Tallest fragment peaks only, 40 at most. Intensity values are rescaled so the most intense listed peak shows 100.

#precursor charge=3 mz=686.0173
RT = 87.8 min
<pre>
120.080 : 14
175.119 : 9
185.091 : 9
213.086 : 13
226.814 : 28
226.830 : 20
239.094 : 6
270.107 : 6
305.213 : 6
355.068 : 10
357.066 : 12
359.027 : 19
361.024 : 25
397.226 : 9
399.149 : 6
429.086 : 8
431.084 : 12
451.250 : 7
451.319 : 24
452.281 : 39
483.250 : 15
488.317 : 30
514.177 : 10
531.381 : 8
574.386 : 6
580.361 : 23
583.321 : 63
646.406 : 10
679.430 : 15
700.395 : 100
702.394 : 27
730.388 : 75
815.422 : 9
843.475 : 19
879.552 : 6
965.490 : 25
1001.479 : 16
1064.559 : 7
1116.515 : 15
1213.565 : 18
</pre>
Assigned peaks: immonium F = 120.080, y1 = 175.119, PD-CO internal = 185.091, PD internal = 213.086, PDG internal = 270.107, cleaved tag = 305.213, PDGE internal = 399.149, b1 = 452.281, y4 = 488.317, PDGED internal = 514.177, b2 = 583.321, y6 = 700.395, a3 = 702.394, b3 = 730.388, y7 = 815.422, b4 = 843.475, y9 = 1001.479, y10 = 1116.515, y11 = 1213.565
Ranked matches:
  [TMTpro]-FMFLPDGEDPDTLVR (near certain)
Modified residues: a TMTpro tag on the N-terminus
Molecular formula: C87[13C]7H143N19[15N]2O28S
Theoretical neutral mass: 2055.0308 Da
Error: -0.3 ppm
Share of listed intensity explained: 62%
Backbone bonds with an ion: 10 of 14
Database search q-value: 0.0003
Measured neutral mass: 2055.030 Da
Order not shown by the fragments: G7-E8, P10-D11, T12-V14
Another precursor seems to contribute: [TMTpro]-ILDM[Oxidation]GDVLSLVEK[TMTpro] (3+), giving y1 = 451.319, b2 = 531.381, y2 = 580.361, b3 = 646.406, y3 = 679.430, b6 = 965.490, b7 = 1064.559

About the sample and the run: Proteolysis: trypsin. Measurements were performed with Orbitrap Fusion Lumos as the instrument.